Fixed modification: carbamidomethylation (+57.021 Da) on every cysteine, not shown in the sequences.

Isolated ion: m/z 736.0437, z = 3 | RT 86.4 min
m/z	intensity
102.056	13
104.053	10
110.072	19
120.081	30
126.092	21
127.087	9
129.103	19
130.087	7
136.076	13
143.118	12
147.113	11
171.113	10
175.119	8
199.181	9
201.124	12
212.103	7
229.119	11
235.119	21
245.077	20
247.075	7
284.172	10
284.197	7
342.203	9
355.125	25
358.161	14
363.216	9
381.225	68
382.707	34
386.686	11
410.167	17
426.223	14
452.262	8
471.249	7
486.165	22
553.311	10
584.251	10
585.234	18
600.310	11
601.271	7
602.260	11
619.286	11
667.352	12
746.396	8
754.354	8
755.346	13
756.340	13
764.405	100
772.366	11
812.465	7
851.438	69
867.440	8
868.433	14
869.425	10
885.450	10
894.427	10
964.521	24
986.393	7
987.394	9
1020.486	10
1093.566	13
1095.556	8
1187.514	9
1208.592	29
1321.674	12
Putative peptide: QGEGMVK[Acetyl]LLDELSPNTAPHK
Confidence: 95%
Other candidates: none close
Theoretical neutral mass: 2205.1100 Da
Intensity explained: 79%
Bonds covered: 14 of 19
Marked peaks: 147.113 y1 | 284.172 y2 | 381.225 y3 | 452.262 y4 | 553.311 y5 | 667.352 y6 | 764.405 y7 | 382.707 y7^2+ | 851.438 y8 | 426.223 y8^2+ | 964.521 y9 | 1093.566 y10 | 1208.592 y11 | 1321.674 y12 | 602.260 b6 | 772.366 b7 | 386.686 b7^2+ | 885.450 b8 | 129.103 y1-18 | 130.087 y1-17 | 363.216 y3-18 | 746.396 y7-18 | 355.125 b4-17 | 486.165 b5-17 | 584.251 b6-18 | 585.234 b6-17 | 754.354 b7-18 | 755.346 b7-17 | 867.440 b8-18 | 1095.556 b10-18 | 869.425 b16-17^2+ | 201.124 int LS | 212.103 int PN | 229.119 int LD | 235.119 int PH | 245.077 int DE | 284.197 int K[Acetyl]L | 342.203 int LLD | 358.161 int LDE | 471.249 int LLDE | 102.056 E immonium | 104.053 M immonium | 110.072 H immonium | 126.092 K(ac)-17 immonium | 143.118 K(ac) immonium

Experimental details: Source organism: Homo sapiens. Conditions of this sample: material: kidney tissue; method: LC-MS/MS, Q Exactive HF. Cleavage enzyme: trypsin. Fragmentation used: HCD.